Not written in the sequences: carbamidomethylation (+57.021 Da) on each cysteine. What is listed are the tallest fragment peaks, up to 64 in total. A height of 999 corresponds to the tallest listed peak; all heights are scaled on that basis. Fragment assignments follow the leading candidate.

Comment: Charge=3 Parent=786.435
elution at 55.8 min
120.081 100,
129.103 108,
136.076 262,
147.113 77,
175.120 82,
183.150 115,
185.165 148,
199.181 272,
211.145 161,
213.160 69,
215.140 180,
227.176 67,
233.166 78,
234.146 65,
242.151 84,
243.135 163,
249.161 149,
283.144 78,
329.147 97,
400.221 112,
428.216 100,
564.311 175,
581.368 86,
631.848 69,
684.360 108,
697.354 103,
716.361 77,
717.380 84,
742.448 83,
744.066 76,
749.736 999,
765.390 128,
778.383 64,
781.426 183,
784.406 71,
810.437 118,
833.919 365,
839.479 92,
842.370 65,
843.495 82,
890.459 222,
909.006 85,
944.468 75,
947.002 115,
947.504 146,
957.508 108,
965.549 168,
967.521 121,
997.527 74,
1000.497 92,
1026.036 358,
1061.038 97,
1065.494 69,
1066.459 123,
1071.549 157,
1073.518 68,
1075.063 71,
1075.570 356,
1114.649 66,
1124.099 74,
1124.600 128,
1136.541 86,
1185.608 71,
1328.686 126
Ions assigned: 129.103 a2+; 147.113 y1+; 329.147 b4+; 400.221 a5+; 428.216 b5+; 742.448 y7+; 843.495 y8+; 909.006 y19++; 965.549 y20++; 1114.649 y11+
Candidate peptides:
* VGDGVIATSTLASAATVTPALAKDK (confidence 0.90)
Calculated mass: 2356.2850 Da
Matched intensity: 11%
Order taken from the database: V1-G4, A7-A14, A15-V17, P19-D24
Probable co-eluting peptide: IEGSLNFINYSVSK (2+, m/z 785.91): 234.146 y2+; 243.135 b2+; 697.354 y6+; 810.437 y7+; 957.508 y8+; 1071.549 y9+; 1328.686 y12+

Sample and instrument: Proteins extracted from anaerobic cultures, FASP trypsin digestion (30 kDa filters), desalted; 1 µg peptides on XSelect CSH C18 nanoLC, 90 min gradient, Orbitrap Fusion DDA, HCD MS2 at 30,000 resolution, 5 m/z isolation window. Recorded for this sample: organism: mouse cecal microbiota; treatment: 100% U-13C glucose labelling; medium: deoxygenated M9 medium with 0.3 g/L sodium thioglycolate; setting: anaerobic incubation. Digestion protease: trypsin. Recorded with HCD fragmentation (instrument: Orbitrap Fusion Lumos).